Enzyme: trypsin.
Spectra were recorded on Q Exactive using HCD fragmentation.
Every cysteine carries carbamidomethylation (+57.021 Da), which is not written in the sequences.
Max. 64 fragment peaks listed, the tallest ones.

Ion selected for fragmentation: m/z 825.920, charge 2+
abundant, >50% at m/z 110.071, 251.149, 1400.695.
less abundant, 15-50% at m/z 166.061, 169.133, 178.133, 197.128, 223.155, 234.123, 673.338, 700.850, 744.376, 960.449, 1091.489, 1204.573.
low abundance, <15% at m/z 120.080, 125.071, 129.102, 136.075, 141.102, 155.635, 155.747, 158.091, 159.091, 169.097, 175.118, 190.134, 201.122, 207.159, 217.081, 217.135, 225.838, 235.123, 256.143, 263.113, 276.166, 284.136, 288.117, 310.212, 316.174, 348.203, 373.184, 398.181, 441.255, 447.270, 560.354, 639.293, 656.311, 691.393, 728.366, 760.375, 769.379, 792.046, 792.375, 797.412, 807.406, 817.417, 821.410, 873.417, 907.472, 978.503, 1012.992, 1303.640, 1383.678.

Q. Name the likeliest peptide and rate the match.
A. LHPVLMSEAPWNTR 0.99

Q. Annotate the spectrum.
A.
175.118  y_1
276.166  y_2
673.338  y_5
744.376  y_6
873.417  y_7
960.449  y_8
1091.489  y_9
1204.573  y_10
1303.640  y_11
1400.695  y_12
700.850  y_12++
769.379  y_13++
251.149  b_2
348.203  b_3
447.270  b_4
560.354  b_5
691.393  b_6
907.472  b_8
978.503  b_9
158.091  y_1-NH3
373.184  y_3-NH3
656.311  y_5-NH3
1383.678  y_12-NH3
760.375  y_13-H2O++
223.155  a_2
141.102  int AP-CO
169.097  int AP
169.133  int PV-CO
197.128  int PV
217.081  int SE
256.143  int PW-CO
284.136  int PW
288.117  int SEA
310.212  int PVL
398.181  int PWN
441.255  int PVLM
110.071  imm H
159.091  imm W

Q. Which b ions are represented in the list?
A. b2, b3, b4, b5, b6, b8 and b9.

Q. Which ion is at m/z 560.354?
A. mz=560.354; ion=b_5; description=the first 5 residues (LHPVL), charge 1+